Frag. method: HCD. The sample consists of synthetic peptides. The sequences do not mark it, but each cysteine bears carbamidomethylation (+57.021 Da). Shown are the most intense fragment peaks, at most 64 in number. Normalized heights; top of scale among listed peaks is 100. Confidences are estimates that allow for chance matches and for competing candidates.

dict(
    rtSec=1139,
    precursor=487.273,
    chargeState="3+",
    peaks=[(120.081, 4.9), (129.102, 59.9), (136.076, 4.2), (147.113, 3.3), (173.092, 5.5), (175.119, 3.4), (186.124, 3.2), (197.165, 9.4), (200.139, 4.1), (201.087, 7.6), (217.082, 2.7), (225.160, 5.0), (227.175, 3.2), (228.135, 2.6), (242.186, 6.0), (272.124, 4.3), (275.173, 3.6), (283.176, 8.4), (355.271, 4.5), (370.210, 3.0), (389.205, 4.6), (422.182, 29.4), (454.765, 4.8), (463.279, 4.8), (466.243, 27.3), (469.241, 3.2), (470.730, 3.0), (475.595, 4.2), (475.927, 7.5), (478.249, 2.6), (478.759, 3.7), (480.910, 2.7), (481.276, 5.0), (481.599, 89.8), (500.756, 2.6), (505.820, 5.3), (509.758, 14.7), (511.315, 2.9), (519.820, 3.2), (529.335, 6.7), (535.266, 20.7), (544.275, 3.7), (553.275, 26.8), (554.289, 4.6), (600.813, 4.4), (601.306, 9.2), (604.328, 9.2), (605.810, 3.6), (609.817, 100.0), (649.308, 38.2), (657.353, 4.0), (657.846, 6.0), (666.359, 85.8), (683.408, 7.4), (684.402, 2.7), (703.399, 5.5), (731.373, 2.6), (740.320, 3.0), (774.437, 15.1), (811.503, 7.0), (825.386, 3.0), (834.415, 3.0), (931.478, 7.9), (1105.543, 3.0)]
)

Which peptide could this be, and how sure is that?
KLLSSPGKNISCR (prob. 0.99)

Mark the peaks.
- 175.119: y1+
- 186.124: internal-GK
- 200.139: internal-NI-CO
- 225.160: b2-NH3+
- 227.175: internal-LL
- 228.135: internal-NI
- 242.186: b2+
- 272.124: internal-SSP
- 283.176: internal-PGK
- 355.271: b3+
- 370.210: internal-SPGK
- 389.205: y6++
- 422.182: y3+
- 454.765: b9-NH3++
- 463.279: b9++
- 466.243: y8++
- 481.599: prec-NH3+++
- 500.756: y9-H2O++
- 509.758: y9++
- 519.820: b10++
- 529.335: b5+
- 535.266: y4+
- 553.275: y10++
- 600.813: y11-H2O++
- 601.306: y11-NH3++
- 609.817: y11++
- 649.308: y5+
- 657.353: y12-H2O++
- 657.846: y12-NH3++
- 666.359: y12++
- 683.408: b7+
- 811.503: b8+
- 931.478: y8+
- 1105.543: y10+

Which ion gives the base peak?
What appears at m/z 609.817 is y11++, namely the last 11 residues (LSSPGKNISCR), charge 2+.

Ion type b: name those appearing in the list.
b2, b3, b5, b7, b8, b9 and b10.

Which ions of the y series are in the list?
y1, y3, y4, y5, y6, y8, y9, y10, y11 and y12.

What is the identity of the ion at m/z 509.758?
m/z 509.758 corresponds to y9++, i.e. the last 9 residues (SPGKNISCR), charge 2+.